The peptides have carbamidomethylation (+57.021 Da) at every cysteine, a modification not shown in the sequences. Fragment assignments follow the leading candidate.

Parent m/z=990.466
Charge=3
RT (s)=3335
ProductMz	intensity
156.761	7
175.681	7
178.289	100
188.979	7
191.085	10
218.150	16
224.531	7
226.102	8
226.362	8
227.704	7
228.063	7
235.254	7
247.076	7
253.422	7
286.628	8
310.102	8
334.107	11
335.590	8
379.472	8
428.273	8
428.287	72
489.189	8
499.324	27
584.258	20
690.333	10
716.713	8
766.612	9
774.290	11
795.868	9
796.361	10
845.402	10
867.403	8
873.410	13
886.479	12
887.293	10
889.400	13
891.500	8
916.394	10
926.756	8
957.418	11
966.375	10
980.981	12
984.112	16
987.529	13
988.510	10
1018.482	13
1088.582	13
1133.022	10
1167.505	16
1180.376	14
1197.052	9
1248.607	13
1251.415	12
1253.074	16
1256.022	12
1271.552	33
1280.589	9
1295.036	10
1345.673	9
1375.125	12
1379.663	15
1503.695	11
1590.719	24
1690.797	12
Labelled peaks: 218.150 = y2 +AK, 428.287 = y4 +PL, 499.324 = y5 +A, 886.479 = y8 +NCL, 987.529 = y9 +T, 1088.582 = y10 +T, 1248.607 = y11 +C, 1503.695 = y14 +N(-17.03)AS, 1590.719 = y15 +S, 795.868 = y15^2, 845.402 = y16^2 +V, 796.361 = b7, 867.403 = b8 +A, 1167.505 = b11 +GQD, 584.258 = b11^2, 1280.589 = b12 +I, 1379.663 = b13 +V, 690.333 = b13^2, 1271.552 = b24^2
Peptide: GANFDKYAGQDIVSN(-17.03)ASCTTNCLAPLAK
Certainty: possible, 40%
Observed mass: 2968.376 Da

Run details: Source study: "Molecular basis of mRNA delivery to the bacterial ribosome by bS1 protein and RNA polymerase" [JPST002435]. The biological source of the sample is Escherichia coli. Experimental condition: fraction: peptide SEC fraction 8. Protease used: trypsin. For these measurements the instrument was Orbitrap Fusion Lumos and fragmentation was done by HCD.